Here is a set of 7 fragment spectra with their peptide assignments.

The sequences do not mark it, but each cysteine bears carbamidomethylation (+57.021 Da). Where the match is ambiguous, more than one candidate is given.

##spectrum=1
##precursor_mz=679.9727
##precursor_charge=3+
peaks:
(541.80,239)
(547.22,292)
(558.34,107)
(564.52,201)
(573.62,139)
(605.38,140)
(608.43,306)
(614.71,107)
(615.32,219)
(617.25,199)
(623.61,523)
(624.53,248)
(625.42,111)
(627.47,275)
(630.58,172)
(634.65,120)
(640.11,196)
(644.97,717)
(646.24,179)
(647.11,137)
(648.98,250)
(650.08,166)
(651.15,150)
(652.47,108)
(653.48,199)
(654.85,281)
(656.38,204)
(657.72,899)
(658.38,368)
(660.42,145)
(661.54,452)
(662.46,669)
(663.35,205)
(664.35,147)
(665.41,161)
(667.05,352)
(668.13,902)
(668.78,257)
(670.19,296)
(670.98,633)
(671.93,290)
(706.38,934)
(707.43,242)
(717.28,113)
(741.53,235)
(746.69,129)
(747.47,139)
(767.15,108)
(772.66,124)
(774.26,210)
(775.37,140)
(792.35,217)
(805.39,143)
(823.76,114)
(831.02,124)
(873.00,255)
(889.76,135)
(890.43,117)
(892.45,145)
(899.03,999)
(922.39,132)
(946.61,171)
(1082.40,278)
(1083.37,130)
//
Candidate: QSEGSSDTPQESVTETVEK
Reliability: fairly high
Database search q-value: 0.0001
Observed mass: 2036.896 Da
Identified fragments: y5 = 605.38; b12-H2O++ = 608.43; b12++ = 617.25; y11++ = 623.61; b13++ = 667.05; y6 = 706.38; y6 M+1 = 707.43; b14++ = 717.28; b8-H2O = 774.26; b8 = 792.35; y7 = 805.39; y8 = 892.45; b18++ or y18-H2O++ = 946.61

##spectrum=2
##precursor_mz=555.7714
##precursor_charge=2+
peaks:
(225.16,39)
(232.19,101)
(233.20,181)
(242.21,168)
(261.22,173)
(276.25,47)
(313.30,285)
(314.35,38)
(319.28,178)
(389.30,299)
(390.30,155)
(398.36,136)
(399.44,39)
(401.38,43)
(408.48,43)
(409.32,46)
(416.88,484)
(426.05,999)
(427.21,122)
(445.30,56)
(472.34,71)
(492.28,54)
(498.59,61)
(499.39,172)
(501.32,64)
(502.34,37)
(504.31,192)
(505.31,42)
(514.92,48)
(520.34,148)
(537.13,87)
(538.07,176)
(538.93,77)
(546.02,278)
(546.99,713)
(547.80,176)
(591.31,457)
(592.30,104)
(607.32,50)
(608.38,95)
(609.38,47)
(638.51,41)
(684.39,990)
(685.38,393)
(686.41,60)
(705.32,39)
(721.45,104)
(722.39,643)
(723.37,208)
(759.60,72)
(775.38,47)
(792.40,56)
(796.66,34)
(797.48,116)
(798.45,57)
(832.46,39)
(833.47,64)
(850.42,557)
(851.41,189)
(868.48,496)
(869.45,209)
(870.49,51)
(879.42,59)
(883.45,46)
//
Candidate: LFQMSNASGR
Reliability: high
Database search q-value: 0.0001
Observed mass: 1109.528 Da
Identified fragments: y2 = 232.19; a2 = 233.20; b2 = 261.22; y3 = 319.28; b3 = 389.30; y4 = 390.30; y8++ = 426.05; a4 = 492.28; y9++ = 499.39; y5 = 504.31; y5 M+1 = 505.31; b4 = 520.34; precursor-H2O++ = 546.99; y6 = 591.31; y6 M+1 = 592.30; b5 = 607.32; y7-NH3 = 705.32; b6 = 721.45; y7 = 722.39; y7 M+1 = 723.37; b7-NH3 = 775.38; b7 = 792.40; y8-H2O = 832.46; y8-NH3 = 833.47; y8 = 850.42; y8 M+1 = 851.41; b8 = 879.42

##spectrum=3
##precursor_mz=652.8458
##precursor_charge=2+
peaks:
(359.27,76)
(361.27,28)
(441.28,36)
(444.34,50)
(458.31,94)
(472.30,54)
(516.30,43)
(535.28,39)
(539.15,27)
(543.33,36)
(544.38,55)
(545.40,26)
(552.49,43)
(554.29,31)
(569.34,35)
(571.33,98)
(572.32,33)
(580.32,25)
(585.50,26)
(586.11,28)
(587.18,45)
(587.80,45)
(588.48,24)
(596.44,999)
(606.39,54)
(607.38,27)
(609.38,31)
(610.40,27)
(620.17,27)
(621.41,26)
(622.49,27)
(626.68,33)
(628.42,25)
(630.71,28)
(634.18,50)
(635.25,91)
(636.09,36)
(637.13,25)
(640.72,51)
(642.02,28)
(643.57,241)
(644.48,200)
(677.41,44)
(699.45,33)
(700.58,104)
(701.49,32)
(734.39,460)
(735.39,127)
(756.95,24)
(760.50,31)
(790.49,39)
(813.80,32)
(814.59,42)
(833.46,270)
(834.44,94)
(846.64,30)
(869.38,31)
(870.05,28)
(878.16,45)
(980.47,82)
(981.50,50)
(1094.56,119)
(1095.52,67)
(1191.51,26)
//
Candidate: IPNFVGAATASEK
Reliability: high
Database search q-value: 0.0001
Observed mass: 1303.677 Da
Identified fragments: a4 = 444.34; b4 = 472.30; y5 = 535.28; a5 = 543.33; b5-NH3 = 554.29; b5 = 571.33; b5 M+1 = 572.32; y12++ = 596.44; y6 = 606.39; y6 M+1 = 607.38; b6 = 628.42; precursor-H2O++ = 643.57; y7 = 677.41; b7 = 699.45; y8 = 734.39; y8 M+1 = 735.39; y9 = 833.46; y9 M+1 = 834.44; y10 = 980.47; y10 M+1 = 981.50; y11 = 1094.56; y11 M+1 = 1095.52

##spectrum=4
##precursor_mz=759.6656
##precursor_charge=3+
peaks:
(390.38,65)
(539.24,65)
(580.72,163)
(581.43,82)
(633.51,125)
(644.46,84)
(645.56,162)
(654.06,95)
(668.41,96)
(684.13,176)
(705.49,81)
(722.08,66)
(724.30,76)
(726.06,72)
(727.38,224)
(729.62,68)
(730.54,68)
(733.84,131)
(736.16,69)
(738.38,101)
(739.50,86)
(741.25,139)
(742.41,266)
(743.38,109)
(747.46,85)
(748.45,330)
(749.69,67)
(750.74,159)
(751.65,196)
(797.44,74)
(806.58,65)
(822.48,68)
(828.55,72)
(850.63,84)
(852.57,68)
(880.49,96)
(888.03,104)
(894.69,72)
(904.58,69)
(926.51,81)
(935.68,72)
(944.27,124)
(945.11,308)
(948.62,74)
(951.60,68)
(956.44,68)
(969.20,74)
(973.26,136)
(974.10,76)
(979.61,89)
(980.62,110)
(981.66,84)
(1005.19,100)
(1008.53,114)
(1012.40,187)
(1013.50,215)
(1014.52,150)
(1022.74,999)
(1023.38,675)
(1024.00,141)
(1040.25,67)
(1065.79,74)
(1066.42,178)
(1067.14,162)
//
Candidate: HLYESMEDFLGECFEGVSK
Reliability: high
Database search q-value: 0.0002
Observed mass: 2275.975 Da
Identified fragments: y4 = 390.38; b10++ = 633.51; b13++ = 806.58; b15++ = 944.27; b16++ = 973.26; y9 = 1012.40; b17++ = 1022.74; b18++ = 1066.42

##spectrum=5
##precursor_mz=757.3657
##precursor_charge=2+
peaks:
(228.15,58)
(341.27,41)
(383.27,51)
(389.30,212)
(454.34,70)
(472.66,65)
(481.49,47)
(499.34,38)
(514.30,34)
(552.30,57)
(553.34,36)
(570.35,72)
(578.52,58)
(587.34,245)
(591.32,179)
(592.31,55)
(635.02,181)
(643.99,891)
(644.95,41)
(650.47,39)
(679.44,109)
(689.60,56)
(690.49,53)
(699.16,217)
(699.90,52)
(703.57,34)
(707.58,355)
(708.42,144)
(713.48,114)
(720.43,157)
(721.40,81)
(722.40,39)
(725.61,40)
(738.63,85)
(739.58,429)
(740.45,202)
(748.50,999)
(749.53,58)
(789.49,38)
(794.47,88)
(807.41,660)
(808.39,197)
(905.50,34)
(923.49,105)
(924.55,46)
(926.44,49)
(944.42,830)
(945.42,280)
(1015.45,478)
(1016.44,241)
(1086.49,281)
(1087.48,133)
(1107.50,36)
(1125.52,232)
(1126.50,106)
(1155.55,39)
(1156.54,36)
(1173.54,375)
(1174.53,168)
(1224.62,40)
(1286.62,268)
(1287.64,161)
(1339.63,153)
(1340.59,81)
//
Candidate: VQLSAAHSESDVDR
Reliability: high
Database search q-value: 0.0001
Observed mass: 1512.717 Da
Identified fragments: b2 = 228.15; b3 = 341.27; y3 = 389.30; y8++ = 472.66; b5 = 499.34; b6-H2O = 552.30; b6 = 570.35; y11++ = 587.34; y5 = 591.32; y5 M+1 = 592.31; y12-H2O++ = 635.02; y12++ = 643.99; a7 = 679.44; b7 or y13++ = 707.58; y6 = 720.43; y6 M+1 = 721.40; precursor-H2O++ = 748.50; y7-H2O = 789.49; b8 = 794.47; y7 = 807.41; y7 M+1 = 808.39; b9-H2O = 905.50; b9 = 923.49; b9 M+1 = 924.55; y8-H2O = 926.44; y8 = 944.42; y8 M+1 = 945.42; y9 = 1015.45; y9 M+1 = 1016.44; y10 = 1086.49; y10 M+1 = 1087.48; b11-H2O = 1107.50; b11 = 1125.52; b11 M+1 = 1126.50; y11-H2O = 1155.55; y11 = 1173.54; y11 M+1 = 1174.53; b12 = 1224.62; y12 = 1286.62; y12 M+1 = 1287.64; b13 = 1339.63; b13 M+1 = 1340.59

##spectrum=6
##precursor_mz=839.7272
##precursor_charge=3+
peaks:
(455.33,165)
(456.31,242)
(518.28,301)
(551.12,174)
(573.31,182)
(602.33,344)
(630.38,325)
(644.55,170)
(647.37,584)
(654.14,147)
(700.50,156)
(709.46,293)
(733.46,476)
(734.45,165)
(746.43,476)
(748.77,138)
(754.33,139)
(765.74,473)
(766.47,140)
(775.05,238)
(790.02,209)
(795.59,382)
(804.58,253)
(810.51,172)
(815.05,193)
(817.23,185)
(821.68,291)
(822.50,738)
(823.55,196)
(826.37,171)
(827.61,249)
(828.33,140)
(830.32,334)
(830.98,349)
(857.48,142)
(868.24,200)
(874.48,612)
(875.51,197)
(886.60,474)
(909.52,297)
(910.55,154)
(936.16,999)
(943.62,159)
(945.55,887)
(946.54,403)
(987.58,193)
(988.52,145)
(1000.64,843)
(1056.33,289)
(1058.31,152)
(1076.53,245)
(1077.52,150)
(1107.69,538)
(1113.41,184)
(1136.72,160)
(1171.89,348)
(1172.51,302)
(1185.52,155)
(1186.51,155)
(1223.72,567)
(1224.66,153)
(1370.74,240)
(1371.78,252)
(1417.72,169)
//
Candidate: KSEDPEYFEYELLQVEDVER
Reliability: high
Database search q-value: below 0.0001
Observed mass: 2516.160 Da
Identified fragments: y4 = 518.28; y9++ = 551.12; y5 = 647.37; b11-H2O++ = 700.50; b11++ = 709.46; y6 = 746.43; b12++ = 765.74; b13++ = 822.50; y7-NH3 = 857.48; y7 = 874.48; y7 M+1 = 875.51; b14++ = 886.60; b15++ = 936.16; y8 = 987.58; y8 M+1 = 988.52; b16++ = 1000.64; b17++ = 1058.31; b18++ = 1107.69; b19++ = 1171.89; b11 = 1417.72

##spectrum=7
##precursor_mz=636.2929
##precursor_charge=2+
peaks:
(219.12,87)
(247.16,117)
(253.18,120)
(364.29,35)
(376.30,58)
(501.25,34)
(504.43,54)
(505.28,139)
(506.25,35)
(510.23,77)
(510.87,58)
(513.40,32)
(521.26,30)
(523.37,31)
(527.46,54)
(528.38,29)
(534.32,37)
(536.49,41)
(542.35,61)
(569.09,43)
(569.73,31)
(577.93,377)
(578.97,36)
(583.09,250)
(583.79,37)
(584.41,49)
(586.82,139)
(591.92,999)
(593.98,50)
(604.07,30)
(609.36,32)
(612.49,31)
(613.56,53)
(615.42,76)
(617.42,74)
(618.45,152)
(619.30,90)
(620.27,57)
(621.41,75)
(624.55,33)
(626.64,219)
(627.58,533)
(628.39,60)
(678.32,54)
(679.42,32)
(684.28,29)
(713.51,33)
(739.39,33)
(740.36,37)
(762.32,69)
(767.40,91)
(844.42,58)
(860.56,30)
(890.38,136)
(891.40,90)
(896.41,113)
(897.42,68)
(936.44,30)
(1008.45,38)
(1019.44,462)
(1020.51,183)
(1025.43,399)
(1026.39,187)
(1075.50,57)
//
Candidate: VFEEKEQEYA
Reliability: high
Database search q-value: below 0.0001
Observed mass: 1270.571 Da
Identified fragments: a2 = 219.12; b2 = 247.16; y2 = 253.18; b3 = 376.30; b4 = 505.28; b4 M+1 = 506.25; y4 = 510.23; y9-H2O++ = 577.93; y9++ = 586.82; b9++ = 591.92; precursor-H2O++ = 627.58; b6 = 762.32; y6 = 767.40; b7 = 890.38; b7 M+1 = 891.40; y7 = 896.41; y7 M+1 = 897.42; y8-NH3 = 1008.45; b8 = 1019.44; b8 M+1 = 1020.51; y8 = 1025.43; y8 M+1 = 1026.39

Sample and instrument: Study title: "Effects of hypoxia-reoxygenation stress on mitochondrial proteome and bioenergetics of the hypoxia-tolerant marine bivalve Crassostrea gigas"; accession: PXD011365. Organism(s): Magallana gigas. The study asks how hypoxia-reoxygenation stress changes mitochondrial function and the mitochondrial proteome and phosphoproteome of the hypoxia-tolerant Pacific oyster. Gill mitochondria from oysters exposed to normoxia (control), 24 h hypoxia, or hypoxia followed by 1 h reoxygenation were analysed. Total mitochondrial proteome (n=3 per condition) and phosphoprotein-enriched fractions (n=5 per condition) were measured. For digestion, trypsin was used. Low-resolution MS/MS; allow 0.5 m/z on fragment masses.